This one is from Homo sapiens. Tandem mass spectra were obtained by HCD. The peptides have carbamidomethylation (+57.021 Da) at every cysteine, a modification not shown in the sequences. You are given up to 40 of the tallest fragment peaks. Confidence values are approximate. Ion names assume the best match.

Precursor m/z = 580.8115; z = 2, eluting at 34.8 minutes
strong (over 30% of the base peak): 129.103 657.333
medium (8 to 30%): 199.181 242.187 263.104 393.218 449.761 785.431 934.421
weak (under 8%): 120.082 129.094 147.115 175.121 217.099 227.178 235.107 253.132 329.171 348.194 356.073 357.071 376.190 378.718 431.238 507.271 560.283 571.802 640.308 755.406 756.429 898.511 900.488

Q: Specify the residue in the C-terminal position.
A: R, that is, arginine.

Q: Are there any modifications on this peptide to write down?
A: Negative.

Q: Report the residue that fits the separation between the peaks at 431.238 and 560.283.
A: Observed difference: 129.045. Matching residue: glutamate (E). Residue mass: 129.043.

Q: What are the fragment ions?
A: y1 +R at 175.12; y3 +QQ at 431.24; y4 +E at 560.28; y5 +P at 657.33; y5^2+ at 329.17; y6 +K at 785.43; y6^2+ at 393.22; y7 +I at 898.51; y7^2+ at 449.76; y8^2+ +D at 507.27; b2 +FD at 263.10; b3 +I at 376.19; y5-17 at 640.31; a2 at 235.11; a3 at 348.19; precursor-18^2+ at 571.80; IK internal at 242.19; immonium F at 120.08

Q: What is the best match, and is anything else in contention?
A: FDIKPEQQR [0.99]

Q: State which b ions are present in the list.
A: b2 and b3.

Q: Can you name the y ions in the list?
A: y1, y3, y4, y5, y6, y7 and y8.

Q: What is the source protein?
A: Ribonuclease P protein subunit p29 (POP4, O95707), residues 87 to 95.